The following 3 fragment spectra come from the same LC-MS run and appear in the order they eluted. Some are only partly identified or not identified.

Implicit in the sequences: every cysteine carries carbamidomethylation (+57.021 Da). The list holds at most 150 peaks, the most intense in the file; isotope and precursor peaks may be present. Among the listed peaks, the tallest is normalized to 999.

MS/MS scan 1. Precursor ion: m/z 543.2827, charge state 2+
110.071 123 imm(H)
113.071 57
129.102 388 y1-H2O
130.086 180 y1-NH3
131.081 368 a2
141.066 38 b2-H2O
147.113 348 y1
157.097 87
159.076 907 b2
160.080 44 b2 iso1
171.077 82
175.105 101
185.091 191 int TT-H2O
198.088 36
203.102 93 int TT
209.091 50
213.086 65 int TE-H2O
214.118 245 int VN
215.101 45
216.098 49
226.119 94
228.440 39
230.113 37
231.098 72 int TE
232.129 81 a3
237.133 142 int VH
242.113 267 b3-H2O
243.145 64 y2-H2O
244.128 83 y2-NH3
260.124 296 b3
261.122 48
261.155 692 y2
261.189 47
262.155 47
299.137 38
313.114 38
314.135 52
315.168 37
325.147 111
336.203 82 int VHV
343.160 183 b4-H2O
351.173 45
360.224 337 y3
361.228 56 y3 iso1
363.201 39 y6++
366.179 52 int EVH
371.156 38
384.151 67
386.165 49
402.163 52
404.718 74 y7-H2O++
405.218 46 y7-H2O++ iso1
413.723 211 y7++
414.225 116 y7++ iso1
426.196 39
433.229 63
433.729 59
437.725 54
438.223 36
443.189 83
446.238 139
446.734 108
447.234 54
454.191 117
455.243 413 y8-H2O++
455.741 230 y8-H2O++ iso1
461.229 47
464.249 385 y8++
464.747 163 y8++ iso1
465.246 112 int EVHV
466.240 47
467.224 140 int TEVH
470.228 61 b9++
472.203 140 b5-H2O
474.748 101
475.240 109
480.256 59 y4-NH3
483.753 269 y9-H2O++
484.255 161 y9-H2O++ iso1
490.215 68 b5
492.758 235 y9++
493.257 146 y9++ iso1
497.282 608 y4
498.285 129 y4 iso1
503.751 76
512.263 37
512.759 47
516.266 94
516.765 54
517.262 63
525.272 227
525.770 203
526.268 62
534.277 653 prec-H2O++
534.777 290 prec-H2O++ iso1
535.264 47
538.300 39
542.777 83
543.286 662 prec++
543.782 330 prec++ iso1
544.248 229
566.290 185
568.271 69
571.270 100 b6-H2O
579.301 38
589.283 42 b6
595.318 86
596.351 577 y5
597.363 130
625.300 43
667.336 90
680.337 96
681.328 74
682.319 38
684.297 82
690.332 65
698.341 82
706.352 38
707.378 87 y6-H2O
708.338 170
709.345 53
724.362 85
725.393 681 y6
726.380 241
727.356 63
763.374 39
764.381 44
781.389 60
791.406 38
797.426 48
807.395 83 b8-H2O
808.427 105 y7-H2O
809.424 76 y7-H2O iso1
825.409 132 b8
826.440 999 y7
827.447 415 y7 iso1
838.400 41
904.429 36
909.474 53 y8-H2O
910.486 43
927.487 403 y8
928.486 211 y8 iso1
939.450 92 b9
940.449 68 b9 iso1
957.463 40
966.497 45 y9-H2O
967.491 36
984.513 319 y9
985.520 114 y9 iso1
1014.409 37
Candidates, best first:
#1 TGTTEVHVNK	almost certain, 99%
Error: -0.4 ppm
Explained intensity: 73%

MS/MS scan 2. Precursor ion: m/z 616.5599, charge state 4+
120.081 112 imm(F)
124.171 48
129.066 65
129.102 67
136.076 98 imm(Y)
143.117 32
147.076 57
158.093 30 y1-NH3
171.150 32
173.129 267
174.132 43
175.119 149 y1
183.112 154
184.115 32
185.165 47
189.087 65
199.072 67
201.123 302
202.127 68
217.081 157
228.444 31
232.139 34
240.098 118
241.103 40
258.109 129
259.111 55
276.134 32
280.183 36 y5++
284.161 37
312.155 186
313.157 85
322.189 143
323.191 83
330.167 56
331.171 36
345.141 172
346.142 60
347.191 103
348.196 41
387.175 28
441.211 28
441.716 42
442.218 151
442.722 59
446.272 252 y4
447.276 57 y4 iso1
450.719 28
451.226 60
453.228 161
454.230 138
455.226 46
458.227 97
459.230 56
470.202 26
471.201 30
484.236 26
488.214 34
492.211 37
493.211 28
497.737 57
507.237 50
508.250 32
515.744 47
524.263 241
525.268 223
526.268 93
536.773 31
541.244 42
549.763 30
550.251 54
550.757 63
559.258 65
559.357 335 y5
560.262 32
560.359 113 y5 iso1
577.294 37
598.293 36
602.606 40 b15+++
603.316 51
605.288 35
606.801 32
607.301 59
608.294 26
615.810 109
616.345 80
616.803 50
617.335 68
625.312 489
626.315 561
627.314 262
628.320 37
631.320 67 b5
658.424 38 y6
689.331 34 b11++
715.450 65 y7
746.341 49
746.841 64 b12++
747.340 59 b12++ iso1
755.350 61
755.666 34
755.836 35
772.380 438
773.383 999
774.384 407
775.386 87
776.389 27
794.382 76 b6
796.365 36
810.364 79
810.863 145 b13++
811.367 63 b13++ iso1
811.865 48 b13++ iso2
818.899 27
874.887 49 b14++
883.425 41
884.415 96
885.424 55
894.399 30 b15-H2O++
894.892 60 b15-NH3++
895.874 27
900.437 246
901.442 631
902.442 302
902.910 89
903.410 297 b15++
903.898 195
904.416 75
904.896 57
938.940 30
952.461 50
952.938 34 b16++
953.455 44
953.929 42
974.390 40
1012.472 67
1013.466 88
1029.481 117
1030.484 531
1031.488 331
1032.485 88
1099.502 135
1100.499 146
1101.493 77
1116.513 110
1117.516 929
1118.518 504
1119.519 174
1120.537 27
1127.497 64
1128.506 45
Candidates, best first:
#1 TRPEFYLN[+0.9840]SHMDQQGVISAIR	about even, 60%
#2 TRPEFYLNSHMDQ[+0.9840]QGVISAIR	less likely, 15%
#3 TRPEFYLNSHMDQQGVISAIR picked at isotope +1	less likely, 5%
#4 TRPEFYLNSHMDQQ[+0.9840]GVISAIR	less likely, 5%

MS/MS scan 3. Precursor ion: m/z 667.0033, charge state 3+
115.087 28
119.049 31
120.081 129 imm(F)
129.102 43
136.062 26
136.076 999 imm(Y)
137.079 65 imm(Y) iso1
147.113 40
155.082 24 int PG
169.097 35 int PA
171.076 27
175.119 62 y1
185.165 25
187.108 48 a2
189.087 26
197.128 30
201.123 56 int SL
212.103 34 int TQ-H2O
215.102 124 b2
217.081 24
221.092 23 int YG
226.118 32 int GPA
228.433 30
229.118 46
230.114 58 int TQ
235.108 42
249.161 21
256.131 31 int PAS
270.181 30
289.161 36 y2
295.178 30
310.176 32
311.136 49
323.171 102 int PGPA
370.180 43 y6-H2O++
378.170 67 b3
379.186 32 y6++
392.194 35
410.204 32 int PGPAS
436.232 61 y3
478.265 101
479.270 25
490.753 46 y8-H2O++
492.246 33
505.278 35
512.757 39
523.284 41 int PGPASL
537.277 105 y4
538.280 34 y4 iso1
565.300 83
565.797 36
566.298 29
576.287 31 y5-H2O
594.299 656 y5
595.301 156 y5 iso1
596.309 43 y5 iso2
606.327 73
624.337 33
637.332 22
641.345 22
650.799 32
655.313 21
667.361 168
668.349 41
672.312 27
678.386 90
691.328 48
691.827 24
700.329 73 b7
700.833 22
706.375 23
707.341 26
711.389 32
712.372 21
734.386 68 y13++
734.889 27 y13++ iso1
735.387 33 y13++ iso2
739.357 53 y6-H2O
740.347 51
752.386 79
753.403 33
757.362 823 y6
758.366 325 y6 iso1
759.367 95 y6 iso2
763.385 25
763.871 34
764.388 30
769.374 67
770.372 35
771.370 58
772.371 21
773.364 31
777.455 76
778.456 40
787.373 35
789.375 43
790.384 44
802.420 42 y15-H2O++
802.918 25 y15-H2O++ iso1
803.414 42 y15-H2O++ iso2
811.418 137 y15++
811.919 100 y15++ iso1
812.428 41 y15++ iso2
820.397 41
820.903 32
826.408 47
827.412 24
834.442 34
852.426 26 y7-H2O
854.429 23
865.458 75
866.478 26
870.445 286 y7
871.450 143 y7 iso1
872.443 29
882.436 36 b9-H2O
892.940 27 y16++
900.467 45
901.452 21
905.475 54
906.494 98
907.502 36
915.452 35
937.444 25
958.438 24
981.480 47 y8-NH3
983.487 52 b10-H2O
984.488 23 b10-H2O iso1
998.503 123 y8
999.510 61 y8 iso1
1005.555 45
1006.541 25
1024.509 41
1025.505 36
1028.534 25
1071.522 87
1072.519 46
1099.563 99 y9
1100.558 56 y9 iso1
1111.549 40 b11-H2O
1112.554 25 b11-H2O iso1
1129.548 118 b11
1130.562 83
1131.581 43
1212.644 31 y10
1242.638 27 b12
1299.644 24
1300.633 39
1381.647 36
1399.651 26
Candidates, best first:
#1 VDYPGPASLTQIYGTFNR	almost certain, 99%
Error: +1.7 ppm
Explained intensity: 63%

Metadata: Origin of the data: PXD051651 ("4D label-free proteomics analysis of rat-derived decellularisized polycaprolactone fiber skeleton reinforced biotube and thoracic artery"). Organism(s): Rattus norvegicus. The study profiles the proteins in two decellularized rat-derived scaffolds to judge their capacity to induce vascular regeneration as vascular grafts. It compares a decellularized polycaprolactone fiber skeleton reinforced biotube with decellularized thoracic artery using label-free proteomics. Decellularized scaffolds trypsin-digested; peptides separated on EASY-nLC 1000 nano-UHPLC, NSI ionization, analysed label-free (4D) on Orbitrap Exploris 480. The sample: material: decellularized polycaprolactone fiber reinforced biotube. Protease for the digest: trypsin. Fragmentation mode: HCD.